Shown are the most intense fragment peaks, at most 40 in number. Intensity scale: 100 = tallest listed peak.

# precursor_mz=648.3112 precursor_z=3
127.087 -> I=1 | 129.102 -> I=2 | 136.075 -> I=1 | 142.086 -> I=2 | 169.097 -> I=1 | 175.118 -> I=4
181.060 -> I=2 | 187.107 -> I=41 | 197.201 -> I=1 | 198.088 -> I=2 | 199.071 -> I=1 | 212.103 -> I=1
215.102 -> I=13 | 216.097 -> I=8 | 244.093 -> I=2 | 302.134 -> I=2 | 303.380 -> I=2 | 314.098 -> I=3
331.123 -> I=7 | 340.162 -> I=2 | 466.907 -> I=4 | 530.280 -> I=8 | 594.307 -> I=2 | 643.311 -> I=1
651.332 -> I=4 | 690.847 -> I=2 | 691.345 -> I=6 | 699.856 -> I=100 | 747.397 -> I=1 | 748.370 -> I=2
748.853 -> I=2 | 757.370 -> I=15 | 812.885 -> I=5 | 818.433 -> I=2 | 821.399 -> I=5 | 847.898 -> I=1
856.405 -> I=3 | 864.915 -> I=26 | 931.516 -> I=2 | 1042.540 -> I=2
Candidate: DVSQDPNQPNTSEISRR - high, 99%
Modifications: none | Elemental formula: C77H127N27O32 | Explained intensity: 89% | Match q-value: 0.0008 | Source protein: Cytochrome b-c1 complex subunit Rieske, mitochondrial (Uqcrfs1, A0A2B4SWF3) | Neutral mass: 1941.912 Da
Matched peaks:
175.12: y1
530.28: y9^2
594.31: y10^2
651.33: y11^2
699.86: y12^2
757.37: y13^2
821.40: y14^2
864.92: y15^2
215.10: b2
302.13: b3
690.85: y12-H2O^2
691.35: y12-NH3^2
748.37: y13-H2O^2
748.85: y13-NH3^2
812.89: y14-NH3^2
856.41: y15-NH3^2
187.11: a2
198.09: SQ-H2O internal
212.10: PN internal
216.10: SQ internal
244.09: QD internal
331.12: SQD internal
340.16: PNQ internal

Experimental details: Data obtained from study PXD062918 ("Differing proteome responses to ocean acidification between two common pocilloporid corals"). The sample under study is from Stylophora pistillata. Experimental condition: material: whole body tissue; treatment: seawater pCO2 ~940 ppm; time: 62 days; medium: seawater at 28 C; method: Q Exactive HF, label-free. The enzyme used for digestion was trypsin. Fragmentation used: HCD.